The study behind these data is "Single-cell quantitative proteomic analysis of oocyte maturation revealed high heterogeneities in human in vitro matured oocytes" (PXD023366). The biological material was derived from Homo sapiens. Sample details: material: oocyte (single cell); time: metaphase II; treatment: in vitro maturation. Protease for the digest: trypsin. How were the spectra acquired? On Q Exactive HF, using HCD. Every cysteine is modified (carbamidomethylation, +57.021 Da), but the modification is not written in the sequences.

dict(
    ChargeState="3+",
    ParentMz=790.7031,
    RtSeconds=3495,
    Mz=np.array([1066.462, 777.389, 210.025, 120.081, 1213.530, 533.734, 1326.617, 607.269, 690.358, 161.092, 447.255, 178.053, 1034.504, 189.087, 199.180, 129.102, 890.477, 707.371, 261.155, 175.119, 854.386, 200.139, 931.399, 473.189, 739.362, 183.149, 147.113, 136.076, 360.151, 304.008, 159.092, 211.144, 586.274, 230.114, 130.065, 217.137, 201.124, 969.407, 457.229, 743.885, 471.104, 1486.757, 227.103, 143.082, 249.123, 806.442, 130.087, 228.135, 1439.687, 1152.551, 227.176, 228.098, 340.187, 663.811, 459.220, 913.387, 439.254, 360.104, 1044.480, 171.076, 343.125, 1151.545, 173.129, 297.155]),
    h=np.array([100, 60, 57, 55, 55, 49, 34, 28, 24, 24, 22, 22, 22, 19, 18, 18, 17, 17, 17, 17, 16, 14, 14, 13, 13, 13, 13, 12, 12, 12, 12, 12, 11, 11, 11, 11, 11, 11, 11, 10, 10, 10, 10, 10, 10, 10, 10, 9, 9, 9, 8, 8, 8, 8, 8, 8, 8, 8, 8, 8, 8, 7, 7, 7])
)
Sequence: TSGNVEDDLIIFPDDCEFKR
Estimated confidence: 0.99
Chemical formula: C102H156N26O37S
Mass error: +1.2 ppm
Taxon: Homo sapiens
Order not shown by the fragments: T1-S2, G3-N4, E6-L9, C16-K19
Fragment annotation: y1 +R (175.119), y5 (739.362), y6 +D (854.386), y7 +D (969.407), y8 +P (1066.462), y8++ (533.734), y9 +F (1213.530), y9++ (607.269), y10 +I (1326.617), y10++ (663.811), y11 +I (1439.687), b2 +TS (189.087), b4 +GN (360.151), b5 +V (459.220), b9 (931.399), b10 +I (1044.480), b2-H2O (171.076), b3-H2O (228.098), b4-NH3 (343.125), b9-H2O (913.387), a2 (161.092), int(LI-CO) (199.180), int(LI) (227.176), int(EDD) (360.104), int(DDLI) (457.229), int(EDDL) (473.189), imm(F) (120.081)